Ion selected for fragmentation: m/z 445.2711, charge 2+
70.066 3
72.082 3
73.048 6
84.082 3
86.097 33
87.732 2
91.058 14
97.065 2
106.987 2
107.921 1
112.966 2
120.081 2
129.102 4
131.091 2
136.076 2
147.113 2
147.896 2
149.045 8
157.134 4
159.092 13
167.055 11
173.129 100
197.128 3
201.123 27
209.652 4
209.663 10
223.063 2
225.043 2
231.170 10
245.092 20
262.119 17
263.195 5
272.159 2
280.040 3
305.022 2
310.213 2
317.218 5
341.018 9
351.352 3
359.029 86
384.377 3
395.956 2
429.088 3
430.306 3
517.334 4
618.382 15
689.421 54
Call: SIASTLGLK
Probability: 98%
Also possible: none found
Mods: none | Chemical formula: C39H72N10O13 | Monoisotopic mass: 888.5280 Da | Precursor mass error: -0.4 ppm | Intensity explained: 48% | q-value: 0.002 | Protein: Uncharacterized protein KIAA1614 (KIAA1614, Q5VZ46) | Neutral mass: 888.528 Da
Annotated peaks: 84.082: immonium K-NH3, 86.097: immonium L/I, 129.102: y1-H2O, 147.113: y1, 173.129: a2, 201.123: b2, 272.159: b3, 317.218: y3, 430.306: y4, 618.382: y6, 689.421: y7

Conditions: Sample source (organism): Homo sapiens. Recorded for this sample: material: lung tumor tissue; clinical group: non-small cell lung carcinoma; extract: MHC class I immunoprecipitation (W6/32), eluted peptides. Digestion enzyme: none used. Spectra from orbitrap.